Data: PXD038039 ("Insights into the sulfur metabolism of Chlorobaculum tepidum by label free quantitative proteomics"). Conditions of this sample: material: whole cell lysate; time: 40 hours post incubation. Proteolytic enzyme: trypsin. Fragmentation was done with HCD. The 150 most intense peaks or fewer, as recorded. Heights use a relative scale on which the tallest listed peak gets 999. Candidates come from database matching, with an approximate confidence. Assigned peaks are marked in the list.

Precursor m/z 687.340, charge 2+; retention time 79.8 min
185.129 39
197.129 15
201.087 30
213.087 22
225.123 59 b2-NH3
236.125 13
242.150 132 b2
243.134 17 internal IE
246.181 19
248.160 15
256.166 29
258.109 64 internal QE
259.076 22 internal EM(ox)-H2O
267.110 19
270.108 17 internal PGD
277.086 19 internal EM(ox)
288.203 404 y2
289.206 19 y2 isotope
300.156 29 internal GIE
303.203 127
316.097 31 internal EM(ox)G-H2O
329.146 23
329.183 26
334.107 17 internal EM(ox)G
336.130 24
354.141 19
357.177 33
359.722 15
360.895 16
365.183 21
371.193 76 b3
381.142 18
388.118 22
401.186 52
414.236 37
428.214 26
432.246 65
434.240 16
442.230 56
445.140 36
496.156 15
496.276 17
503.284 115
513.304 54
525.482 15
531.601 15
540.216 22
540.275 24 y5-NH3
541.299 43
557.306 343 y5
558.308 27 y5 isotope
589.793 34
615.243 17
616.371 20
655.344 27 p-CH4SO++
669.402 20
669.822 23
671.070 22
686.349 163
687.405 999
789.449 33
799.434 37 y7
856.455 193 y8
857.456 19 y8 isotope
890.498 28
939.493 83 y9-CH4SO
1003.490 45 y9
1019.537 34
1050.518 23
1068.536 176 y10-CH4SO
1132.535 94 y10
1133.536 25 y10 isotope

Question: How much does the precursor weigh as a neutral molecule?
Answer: Multiplying (m/z − 1.00728) by 2 gives a neutral mass of 1372.665 Da.

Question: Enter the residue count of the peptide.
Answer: It has 12 residues.

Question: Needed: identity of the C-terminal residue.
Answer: Residue: arginine (R).

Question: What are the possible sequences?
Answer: LQEM(ox)GIEPGDIR
Confidence in the match: 99%

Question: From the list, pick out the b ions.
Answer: b2 and b3.

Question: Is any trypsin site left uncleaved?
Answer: Zero.